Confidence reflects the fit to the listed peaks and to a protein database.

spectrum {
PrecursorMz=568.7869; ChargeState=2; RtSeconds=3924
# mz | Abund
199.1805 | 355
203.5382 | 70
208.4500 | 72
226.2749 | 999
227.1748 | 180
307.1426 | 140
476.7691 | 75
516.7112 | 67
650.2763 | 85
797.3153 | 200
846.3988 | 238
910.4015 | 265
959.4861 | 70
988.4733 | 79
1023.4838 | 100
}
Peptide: ILLM(+15.99)DDLC(+57.02)K, 99%
Mods: oxidation on M4 and carbamidomethylation on C8
Calculated mass: 1135.5617 Da
Mass error: -2.2 ppm
Matched intensity: 54%
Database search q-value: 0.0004
Peaks accounted for: a2 = 199.18; b2 = 227.17; y2 = 307.14; y5 = 650.28; y6 = 797.32; y7-CH4SO = 846.40; y7 = 910.40; y8-CH4SO = 959.49; y8 = 1023.48

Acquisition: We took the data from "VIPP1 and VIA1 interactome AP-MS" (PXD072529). Species listed for the study: Synechocystis sp. PCC 6803 and Chlamydomonas reinhardtii. The sample was digested using trypsin. Dissociation method: HCD.